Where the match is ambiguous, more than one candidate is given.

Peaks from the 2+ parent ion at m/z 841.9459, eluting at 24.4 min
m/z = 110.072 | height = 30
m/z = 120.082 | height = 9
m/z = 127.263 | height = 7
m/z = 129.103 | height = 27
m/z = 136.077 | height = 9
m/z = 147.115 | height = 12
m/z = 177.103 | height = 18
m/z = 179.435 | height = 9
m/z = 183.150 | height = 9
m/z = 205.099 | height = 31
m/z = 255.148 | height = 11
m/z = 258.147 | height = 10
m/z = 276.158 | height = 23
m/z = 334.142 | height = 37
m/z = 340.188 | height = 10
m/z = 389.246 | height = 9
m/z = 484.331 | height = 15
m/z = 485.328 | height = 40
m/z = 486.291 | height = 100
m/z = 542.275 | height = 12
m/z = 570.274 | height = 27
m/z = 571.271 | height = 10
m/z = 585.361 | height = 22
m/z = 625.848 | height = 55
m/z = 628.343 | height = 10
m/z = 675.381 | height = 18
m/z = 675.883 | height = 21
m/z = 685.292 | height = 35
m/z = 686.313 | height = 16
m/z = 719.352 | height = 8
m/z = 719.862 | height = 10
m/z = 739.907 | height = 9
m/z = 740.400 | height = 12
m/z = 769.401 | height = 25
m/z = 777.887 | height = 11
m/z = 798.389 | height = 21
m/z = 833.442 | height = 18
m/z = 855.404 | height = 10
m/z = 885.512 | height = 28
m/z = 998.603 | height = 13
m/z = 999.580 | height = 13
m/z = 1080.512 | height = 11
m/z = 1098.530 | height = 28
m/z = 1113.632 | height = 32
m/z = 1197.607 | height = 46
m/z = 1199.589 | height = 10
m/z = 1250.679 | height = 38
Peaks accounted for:
110.07	immonium H
120.08	immonium F
129.10	y1-H2O+
147.12	y1+
177.10	a2+
205.10	b2+
258.15	y2-H2O+
276.16	y2+
334.14	b3+
340.19	int(PLE)
389.25	y3+
486.29	y4+
542.28	a5+
570.27	b5+
585.36	y5+
625.85	y11++
675.38	y12++
675.88	y12++ M+1
685.29	b6+
739.91	y13++
798.39	b7+
833.44	precursor-NH3++
855.40	b8+
885.51	y8+
998.60	y9+
1080.51	b10-H2O+
1098.53	b10+
1113.63	y10+
1197.61	b11+
1250.68	y11+
First choice: GFEVHDLGKDVPLEK
Estimated confidence: 0.99
Elemental formula: C76H119N19O24
Mass error: +5.8 ppm
Observed mass: 1681.877 Da

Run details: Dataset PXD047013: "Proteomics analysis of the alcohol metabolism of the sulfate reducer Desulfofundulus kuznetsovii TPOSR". The sample under study is from Desulfofundulus sp. TPOSR. Recorded for this sample: strain: TPOSR (DSM 110707); genome: GCF_011393055.1; material: cells; treatment: methanol (20 mM) as electron donor; time: mid-exponential phase. Protein cleavage by trypsin. Instrument = Orbitrap Exploris 480; fragmentation = HCD.